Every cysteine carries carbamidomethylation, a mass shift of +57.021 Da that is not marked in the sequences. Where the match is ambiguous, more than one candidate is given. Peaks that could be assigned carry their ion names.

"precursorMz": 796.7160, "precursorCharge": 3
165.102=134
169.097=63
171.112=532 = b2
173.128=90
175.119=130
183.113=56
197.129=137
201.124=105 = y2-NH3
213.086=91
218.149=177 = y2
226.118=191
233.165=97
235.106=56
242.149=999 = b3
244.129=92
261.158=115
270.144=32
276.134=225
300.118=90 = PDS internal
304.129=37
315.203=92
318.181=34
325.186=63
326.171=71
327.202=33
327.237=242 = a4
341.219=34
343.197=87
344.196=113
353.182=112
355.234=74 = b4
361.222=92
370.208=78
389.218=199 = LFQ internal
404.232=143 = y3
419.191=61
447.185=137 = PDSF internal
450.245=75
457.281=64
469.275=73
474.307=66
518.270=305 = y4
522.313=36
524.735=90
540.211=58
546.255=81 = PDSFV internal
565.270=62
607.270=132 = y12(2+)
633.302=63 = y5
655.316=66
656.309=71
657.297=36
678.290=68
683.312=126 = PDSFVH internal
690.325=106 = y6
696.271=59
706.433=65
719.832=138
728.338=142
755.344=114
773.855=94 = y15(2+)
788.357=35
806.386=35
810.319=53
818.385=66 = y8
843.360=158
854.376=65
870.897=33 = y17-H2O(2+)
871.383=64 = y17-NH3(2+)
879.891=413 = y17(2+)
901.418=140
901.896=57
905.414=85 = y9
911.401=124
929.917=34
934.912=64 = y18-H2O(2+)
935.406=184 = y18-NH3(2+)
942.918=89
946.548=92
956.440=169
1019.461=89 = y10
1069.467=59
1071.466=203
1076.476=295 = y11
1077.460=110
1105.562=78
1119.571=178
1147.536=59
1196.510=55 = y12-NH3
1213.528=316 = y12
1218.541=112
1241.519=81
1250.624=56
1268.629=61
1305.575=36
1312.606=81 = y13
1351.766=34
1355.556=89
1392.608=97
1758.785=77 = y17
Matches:
1. LGALFQPDSFVHGNSGAGN[Deamidated]NWAK (fairly high, 95%)
2. LGALFQPDSFVHGNSGAGNN[Deamidated]WAK (very low, 5%)
Modified residues: deamidation on N19
Explained intensity: 47%
Bond coverage: 16 of 22
Protein: Tubulin beta-1 chain (TUBB1, Q9H4B7)
Residues: 81-103
Taxon: Homo sapiens
Precursor neutral mass: 2387.126 Da
Residues the ladder does not order: L1-G2, F5-Q6, P7-D8, S9-F10, G16-A17, A22-K23

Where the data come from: The sample was sourced from Homo sapiens. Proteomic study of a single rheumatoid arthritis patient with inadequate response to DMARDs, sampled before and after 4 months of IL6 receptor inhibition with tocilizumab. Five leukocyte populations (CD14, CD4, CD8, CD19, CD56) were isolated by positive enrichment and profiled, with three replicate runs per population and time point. Sample conditions: clinical group: rheumatoid arthritis; material: CD8+ T cells; treatment: tocilizumab; time: 4 months; method: LC-MS/MS Q Exactive. The proteins underwent trypsin digestion. Frag. method: HCD.